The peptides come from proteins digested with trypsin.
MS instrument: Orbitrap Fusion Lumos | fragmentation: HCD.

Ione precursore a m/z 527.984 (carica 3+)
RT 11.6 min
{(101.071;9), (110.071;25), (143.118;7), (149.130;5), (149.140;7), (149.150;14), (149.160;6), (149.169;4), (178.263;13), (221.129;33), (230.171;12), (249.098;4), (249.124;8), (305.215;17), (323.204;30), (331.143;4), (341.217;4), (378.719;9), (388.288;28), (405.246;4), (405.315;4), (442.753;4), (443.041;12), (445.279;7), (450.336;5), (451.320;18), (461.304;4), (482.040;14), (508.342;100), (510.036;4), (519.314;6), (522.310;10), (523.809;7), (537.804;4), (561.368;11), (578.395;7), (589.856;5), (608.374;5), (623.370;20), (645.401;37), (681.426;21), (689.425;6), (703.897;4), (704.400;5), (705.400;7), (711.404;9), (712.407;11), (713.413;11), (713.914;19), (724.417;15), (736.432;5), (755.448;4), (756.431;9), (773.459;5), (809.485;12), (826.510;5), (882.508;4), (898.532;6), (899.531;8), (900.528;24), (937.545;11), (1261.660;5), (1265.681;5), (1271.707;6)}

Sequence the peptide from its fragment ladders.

The precursor m/z of 527.984 at charge 3+ translates to a neutral mass of 1580.930 Da.

The y series goes from the C-terminus, and its starting value is water plus a proton (19.018):
y1 451.320: +432.302 = K(+304.21)
y2 508.342: +57.022 = G
y3 645.401: +137.059 = H
y4 773.459: +128.058 = Q
The whole peptide (MH+) lies 808.48 above the last y ion, matching residues left unassigned

b series, read from the N-terminus, starting from a proton (1.007):
b2 249.124: +248.117 = a mass that would fit F + T
b3 681.426: +432.302 = K(+304.21)
b4 809.485: +128.059 = Q
b5 937.545: +128.060 = Q
What remains between the final b ion and the whole peptide (MH+, less water)? 626.38 = residues left unassigned

These singly charged ions give only part of the sequence: [248.117]K(+304.21)QQHGK(+304.21).

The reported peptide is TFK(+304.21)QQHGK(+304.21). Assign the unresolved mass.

The gap of 248.117 is TF, calculated 248.116.
Calculated mass 1580.928 Da; observed 1580.930 Da.

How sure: confident, 99%
Assigned peaks: 451.320 (y1 +K(+304.21)), 508.342 (y2 +G), 645.401 (y3 +H), 323.204 (y3^2+), 773.459 (y4 +Q), 445.279 (y6^3+ +K(+304.21)Q), 249.124 (b2 +TF), 681.426 (b3 +K(+304.21)), 341.217 (b3^2+), 809.485 (b4 +Q), 405.246 (b4^2+), 937.545 (b5 +Q), 537.804 (b6^2+ +H), 755.448 (y4-18), 756.431 (y4-17), 378.719 (y4-17^2+), 442.753 (y5-17^2+), 221.129 (a2), 522.310 (prec-17^3+), 561.368 (internal K(+304.21)Q), 689.425 (internal K(+304.21)QQ), 101.071 (Imm-Q), 110.071 (Imm-H), 305.215 (tag ion)